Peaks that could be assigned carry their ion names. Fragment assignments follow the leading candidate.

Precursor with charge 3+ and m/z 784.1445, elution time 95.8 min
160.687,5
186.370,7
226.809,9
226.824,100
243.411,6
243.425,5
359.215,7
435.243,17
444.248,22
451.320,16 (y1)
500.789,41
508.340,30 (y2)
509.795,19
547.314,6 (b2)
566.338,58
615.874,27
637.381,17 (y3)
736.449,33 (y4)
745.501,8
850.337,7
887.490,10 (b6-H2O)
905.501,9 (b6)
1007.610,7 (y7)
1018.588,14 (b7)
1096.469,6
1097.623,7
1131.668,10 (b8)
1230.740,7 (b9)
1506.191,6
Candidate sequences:
1. [+304.2071]-NQLGSTIIVLATVVEGK[+304.2071], very strong, 99%
Modifications: a TMTpro tag on the N-terminus and a TMTpro tag on K17
Theoretical neutral mass: 2349.4128 Da
Mass error: -0.5 ppm
Backbone bonds with an ion: 10 of 16
Observed mass: 2349.412 Da

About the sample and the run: Proteolysis: trypsin. Instrument: Orbitrap Fusion Lumos.